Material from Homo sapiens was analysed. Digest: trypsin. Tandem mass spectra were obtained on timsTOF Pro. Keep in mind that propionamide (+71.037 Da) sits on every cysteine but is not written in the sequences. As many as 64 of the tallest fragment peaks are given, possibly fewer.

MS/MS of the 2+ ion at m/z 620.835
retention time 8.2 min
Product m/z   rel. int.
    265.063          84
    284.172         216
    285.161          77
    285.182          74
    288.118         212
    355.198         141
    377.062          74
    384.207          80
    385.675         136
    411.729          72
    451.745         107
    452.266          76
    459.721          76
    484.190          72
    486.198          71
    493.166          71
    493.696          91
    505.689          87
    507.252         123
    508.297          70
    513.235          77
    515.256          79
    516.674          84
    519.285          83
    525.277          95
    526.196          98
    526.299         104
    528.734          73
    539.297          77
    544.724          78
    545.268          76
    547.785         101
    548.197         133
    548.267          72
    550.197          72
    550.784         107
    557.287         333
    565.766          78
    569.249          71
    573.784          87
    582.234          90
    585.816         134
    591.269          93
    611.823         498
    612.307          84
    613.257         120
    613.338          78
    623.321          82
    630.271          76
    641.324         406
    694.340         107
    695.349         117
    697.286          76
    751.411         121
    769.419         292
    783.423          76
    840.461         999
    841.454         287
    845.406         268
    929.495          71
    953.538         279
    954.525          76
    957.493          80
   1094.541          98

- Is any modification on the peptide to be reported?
  Yes, it carries deamidation on N7.

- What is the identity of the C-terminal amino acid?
  Lysine [K].

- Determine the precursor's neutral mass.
  Take the m/z, subtract 1.00728, multiply what remains by 2, and you get 1239.655 Da.

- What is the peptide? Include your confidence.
  ADTIAKN[+0.9840]ELHK
Estimated probability: 0.99

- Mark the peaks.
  {"284.172": "y2", "288.118": "b3", "411.729": "y7-H2O 2+", "519.285": "y9-NH3 2+", "526.299": "y4", "547.785": "b10 2+", "611.823": "prec-H2O 2+", "612.307": "prec-NH3 2+", "623.321": "y5-H2O", "641.324": "y5", "751.411": "y6-H2O", "769.419": "y6", "840.461": "y7", "929.495": "a9", "953.538": "y8", "957.493": "b9", "1094.541": "b10"}

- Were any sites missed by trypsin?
  Number missed: 1, directly after K6.

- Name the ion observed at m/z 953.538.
  m/z 953.538 represents y8, namely the last 8 residues (IAKNELHK), charge 1+.

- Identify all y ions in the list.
  y2, y4, y5, y6, y7 and y8.

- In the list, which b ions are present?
  b3, b9 and b10.